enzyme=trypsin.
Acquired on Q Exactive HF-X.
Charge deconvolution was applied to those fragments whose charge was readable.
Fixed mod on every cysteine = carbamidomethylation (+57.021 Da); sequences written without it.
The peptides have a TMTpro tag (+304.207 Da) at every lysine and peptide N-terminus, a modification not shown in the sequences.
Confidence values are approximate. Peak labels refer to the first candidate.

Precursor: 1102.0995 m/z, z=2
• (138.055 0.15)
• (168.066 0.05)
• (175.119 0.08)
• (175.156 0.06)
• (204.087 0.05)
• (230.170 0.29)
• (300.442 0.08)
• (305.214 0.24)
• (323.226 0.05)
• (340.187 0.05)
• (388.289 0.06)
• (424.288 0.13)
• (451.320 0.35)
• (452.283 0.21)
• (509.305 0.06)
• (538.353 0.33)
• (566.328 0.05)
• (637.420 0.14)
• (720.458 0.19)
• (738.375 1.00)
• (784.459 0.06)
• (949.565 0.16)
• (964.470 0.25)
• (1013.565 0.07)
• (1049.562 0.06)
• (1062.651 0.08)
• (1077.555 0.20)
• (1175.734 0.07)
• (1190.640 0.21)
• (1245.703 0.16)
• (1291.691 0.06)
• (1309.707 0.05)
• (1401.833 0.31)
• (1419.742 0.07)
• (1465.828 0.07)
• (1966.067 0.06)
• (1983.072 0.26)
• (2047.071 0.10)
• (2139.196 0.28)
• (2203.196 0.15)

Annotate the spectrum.
305.214	intact tag
340.187	internal PEL
424.288	a1
451.320	y1
452.283	b1
509.305	b2
538.353	y2
566.328	b3
637.420	y3
720.458	y4-CH4SO
738.375	b5
784.459	y4
949.565	y6-CH4SO
964.470	b7
1013.565	y6
1049.562	a8
1062.651	y7-CH4SO
1077.555	b8
1175.734	y8-CH4SO
1190.640	b9
1291.691	b10
1401.833	y10-CH4SO
1419.742	b11
1465.828	y10
2203.196	precursor

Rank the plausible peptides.
FGGGN[+0.9840]PELLTQM[+15.9949]VSK 0.98

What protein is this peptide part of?
Trifunctional enzyme subunit alpha, mitochondrial (HADHA, P40939), residues 611 to 625.

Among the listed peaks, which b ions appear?
b1, b2, b3, b5, b7, b8, b9, b10 and b11.

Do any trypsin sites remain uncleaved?
No, none.

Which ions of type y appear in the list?
y1, y2, y3, y4, y6 and y10.